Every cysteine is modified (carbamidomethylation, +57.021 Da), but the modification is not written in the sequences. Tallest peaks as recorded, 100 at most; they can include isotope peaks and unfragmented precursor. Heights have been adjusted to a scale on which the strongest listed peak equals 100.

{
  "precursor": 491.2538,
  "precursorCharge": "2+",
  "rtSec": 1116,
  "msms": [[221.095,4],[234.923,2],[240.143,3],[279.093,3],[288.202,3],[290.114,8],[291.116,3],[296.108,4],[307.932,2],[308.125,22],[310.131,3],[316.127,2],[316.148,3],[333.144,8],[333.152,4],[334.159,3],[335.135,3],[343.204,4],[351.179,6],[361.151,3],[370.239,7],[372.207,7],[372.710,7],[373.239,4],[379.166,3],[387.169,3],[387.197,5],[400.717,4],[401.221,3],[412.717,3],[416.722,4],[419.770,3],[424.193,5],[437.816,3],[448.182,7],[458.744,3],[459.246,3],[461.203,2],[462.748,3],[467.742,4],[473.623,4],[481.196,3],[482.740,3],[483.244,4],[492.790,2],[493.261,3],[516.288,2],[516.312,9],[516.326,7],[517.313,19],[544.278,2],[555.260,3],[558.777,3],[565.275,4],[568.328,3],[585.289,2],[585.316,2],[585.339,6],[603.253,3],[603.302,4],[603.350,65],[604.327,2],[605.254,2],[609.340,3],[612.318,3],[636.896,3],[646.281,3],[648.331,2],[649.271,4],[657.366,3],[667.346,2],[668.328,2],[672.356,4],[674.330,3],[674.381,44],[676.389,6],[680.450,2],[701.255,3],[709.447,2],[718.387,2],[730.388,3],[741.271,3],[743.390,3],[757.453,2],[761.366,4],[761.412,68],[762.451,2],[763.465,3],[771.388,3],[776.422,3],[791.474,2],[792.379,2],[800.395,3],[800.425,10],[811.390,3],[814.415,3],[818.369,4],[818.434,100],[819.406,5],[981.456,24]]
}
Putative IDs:
- YGSASEVIR (prob. 99%)
Monoisotopic mass: 980.4927 Da
Mass error: +0.3 ppm
Backbone bonds with an ion: 6 of 8
Species: Caulobacter vibrioides
Order not fixed by the main ion series: E6-V7, I8-R9
Peak identities: y2 (288.202), b3-H2O (290.114), b3-H2O M+1 (291.116), b3 (308.125), internal SEV (316.148), b4-H2O (361.151), y3-NH3 (370.239), y7-H2O++ (372.207), y8-H2O++ (400.717), y8-H2O++ M+1 (401.221), b5-H2O (448.182), p-NH3++ (482.740), y4 (516.312), y5-H2O (585.339), y5 (603.350), y6 (674.381), y7 (761.412), y8-H2O (800.425), y8 (818.434)

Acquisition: The biological source of the sample is Caulobacter vibrioides NA1000. Sample conditions: strain: NA1000; medium: PYE. The digesting enzyme was trypsin. The mass spectrometer used for acquisition was timsTOF Pro.